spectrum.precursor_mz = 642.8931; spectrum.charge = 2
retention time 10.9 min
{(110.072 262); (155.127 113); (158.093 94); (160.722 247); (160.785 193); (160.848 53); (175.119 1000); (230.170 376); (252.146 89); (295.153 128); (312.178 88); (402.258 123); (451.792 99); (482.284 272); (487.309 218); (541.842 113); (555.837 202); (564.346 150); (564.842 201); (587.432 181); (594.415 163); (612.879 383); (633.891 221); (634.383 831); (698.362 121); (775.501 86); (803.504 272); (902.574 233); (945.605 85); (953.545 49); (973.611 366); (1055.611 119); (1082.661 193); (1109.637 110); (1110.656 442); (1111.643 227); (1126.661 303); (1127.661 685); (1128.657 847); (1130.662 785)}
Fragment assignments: 110.072 [immonium H], 158.093 [y1-NH3], 175.119 [y1], 230.170 [tag ion], 295.153 [y2-NH3], 312.178 [y2], 451.792 [b4++], 482.284 [y4], 487.309 [b5++], 555.837 [b6++], 587.432 [b1], 633.891 [parent-H2O++], 634.383 [parent-NH3++], 698.362 [y6], 803.504 [b3], 902.574 [b4], 973.611 [b5]
Assignment: [+229.1629]-K[+229.1629]SEVAHR
P(correct): 0.95
Lower-ranked matches: none in contention
Monoisotopic mass: 1283.7716 Da
Error: +0.1 ppm
Species: Homo sapiens
Neutral mass: 1283.772 Da
Termini: one end was not made by the enzyme

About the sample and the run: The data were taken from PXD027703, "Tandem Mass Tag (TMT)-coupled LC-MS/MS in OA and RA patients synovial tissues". The sample analysed here came from Homo sapiens. The sample: run type: fraction series; material: synovial tissue; mixed groups: rheumatoid arthritis pools and osteoarthritis pools; extract: high pH reversed-phase peptide fraction. Peptides were produced with trypsin as the protease. The measurements used Q Exactive as the mass spectrometer and HCD for fragmentation.